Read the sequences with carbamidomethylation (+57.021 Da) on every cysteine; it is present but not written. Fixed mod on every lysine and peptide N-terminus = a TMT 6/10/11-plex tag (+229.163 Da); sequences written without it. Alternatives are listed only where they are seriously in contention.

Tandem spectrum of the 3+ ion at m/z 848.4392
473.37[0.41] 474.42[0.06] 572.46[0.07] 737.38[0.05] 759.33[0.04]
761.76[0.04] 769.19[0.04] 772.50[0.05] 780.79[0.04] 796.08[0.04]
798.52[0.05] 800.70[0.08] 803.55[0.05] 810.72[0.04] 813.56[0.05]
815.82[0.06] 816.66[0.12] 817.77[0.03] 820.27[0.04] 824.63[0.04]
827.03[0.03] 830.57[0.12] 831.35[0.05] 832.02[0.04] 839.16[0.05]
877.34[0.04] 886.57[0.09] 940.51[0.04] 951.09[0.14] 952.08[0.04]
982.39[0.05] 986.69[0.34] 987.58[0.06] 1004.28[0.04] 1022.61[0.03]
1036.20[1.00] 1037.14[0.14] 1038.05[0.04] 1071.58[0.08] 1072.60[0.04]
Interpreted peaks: 473.37 = y2, 572.46 = y3, 772.50 = y5, 798.52 = b6, 940.51 = b8, 800.70 = b14^2, 886.57 = b16^2, 951.09 = b17^2, 986.69 = b18^2, 1036.20 = b19^2, 1071.58 = b9 or y19^2, 474.42 = y2 isotope
Proposed peptides: {"ATGHAMAAMPSSQETAEAVPK": 0.90}
Modifications: only the fixed ones; Calculated monoisotopic mass: 2542.2925 Da; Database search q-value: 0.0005; Source protein: Zinc finger protein GLI2 (GLI2, P10070); Protein positions: 1398-1418; Organism: Homo sapiens; Precursor neutral mass: 2542.296 Da; Residues whose order the peaks leave open: A1-M6, M9-E14, T15-A16, P20-K21

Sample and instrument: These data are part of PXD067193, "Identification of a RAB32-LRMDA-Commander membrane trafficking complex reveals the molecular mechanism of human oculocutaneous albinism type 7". The material is from Homo sapiens. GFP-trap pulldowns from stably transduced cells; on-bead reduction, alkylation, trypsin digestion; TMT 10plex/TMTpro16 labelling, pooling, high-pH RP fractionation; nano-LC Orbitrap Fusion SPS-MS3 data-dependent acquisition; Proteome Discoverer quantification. Sample details: material: GFP-trap pulldown from cultured cells; treatment: GFP-trap pull-down; method: TMT 10plex, high-pH fractionated, SPS-MS3, Proteome Discoverer result file. Proteolysis was carried out with trypsin. These are CID spectra. MS2 resolution: low (0.5 m/z tolerance).